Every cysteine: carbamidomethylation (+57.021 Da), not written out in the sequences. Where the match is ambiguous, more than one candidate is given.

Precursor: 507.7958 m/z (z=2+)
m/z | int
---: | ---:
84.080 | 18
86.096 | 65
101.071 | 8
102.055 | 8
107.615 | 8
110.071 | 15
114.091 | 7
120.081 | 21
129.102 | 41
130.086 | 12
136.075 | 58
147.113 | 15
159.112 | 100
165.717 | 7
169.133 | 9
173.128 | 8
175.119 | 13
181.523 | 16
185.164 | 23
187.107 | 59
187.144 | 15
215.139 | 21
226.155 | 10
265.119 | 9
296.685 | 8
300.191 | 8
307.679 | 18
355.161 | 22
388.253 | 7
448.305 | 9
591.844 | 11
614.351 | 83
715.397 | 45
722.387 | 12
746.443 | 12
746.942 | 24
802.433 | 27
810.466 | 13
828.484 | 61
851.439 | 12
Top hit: SVLTPEQLK
Probability correct: 99%
Molecular formula: C45H79N11O15 | Theoretical neutral mass: 1013.5757 Da | Backbone bonds with an ion: 5 of 8 | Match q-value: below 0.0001 | Protein match: Transmembrane protein (TGME49_248300, S8G0F1) | Protein positions: 824-832 | Protein's organism: Toxoplasma gondii | Measured neutral mass: 1013.577 Da | Order not shown by the fragments: S1-V2, P5-E6, Q7-L8
Matched peaks: imm. K-17 84.080 | imm. L/I 86.096 | imm. Q 101.071 | imm. E 102.055 | y1-18 129.102 | y1-17 130.086 | y1 147.113 | a2 159.112 | b2 187.107 | LT-28 internal 187.144 | LT internal 215.139 | b3 300.191 | y5^2+ 307.679 | PEQ internal 355.161 | y3 388.253 | y5 614.351 | y6 715.397 | y7-18 810.466 | y7 828.484

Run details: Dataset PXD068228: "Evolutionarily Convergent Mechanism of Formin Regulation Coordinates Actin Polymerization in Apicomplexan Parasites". Taxonomy: Toxoplasma gondii ME49. Recorded for this sample: strain: ME49; extract: in-gel tryptic digest. Peptides were generated by digestion with trypsin. Instrument used: Orbitrap Eclipse.